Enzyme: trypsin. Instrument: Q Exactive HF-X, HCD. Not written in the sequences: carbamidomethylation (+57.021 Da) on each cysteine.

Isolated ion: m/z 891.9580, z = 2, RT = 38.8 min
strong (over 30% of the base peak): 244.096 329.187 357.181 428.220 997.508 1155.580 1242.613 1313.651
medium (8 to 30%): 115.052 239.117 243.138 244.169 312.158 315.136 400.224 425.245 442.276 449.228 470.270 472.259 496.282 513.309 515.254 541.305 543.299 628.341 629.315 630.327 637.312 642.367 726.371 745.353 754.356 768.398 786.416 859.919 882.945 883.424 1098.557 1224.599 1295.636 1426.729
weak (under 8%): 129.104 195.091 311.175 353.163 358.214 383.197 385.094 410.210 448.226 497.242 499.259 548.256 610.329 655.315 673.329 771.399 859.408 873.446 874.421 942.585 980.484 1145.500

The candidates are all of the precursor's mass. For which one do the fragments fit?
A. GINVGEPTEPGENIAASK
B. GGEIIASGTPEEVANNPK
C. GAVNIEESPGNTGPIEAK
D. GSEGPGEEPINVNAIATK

B, that is, GGEIIASGTPEEVANNPK.

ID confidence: very high, 99%
Fragment annotation: 244.169: y(2) +PK; 358.214: y(3) +N; 472.259: y(4) +N; 543.299: y(5) +A; 642.367: y(6) +V; 997.508: y(9) +PEE; 499.259: y(9)++; 1098.557: y(10) +T; 1155.580: y(11) +G; 1242.613: y(12) +S; 1313.651: y(13) +A; 1426.729: y(14) +I; 115.052: b(2) +GG; 244.096: b(3) +E; 357.181: b(4) +I; 470.270: b(5) +I; 541.305: b(6) +A; 628.341: b(7) +S; 786.416: b(9) +GT; 129.104: y(1)-H2O; 883.424: y(8)-NH3; 980.484: y(9)-NH3; 1224.599: y(12)-H2O; 1295.636: y(13)-H2O; 610.329: b(7)-H2O; 768.398: b(9)-H2O; 329.187: a(4); 513.309: a(6); 882.945: precursor-H2O++; 243.138: int(EI)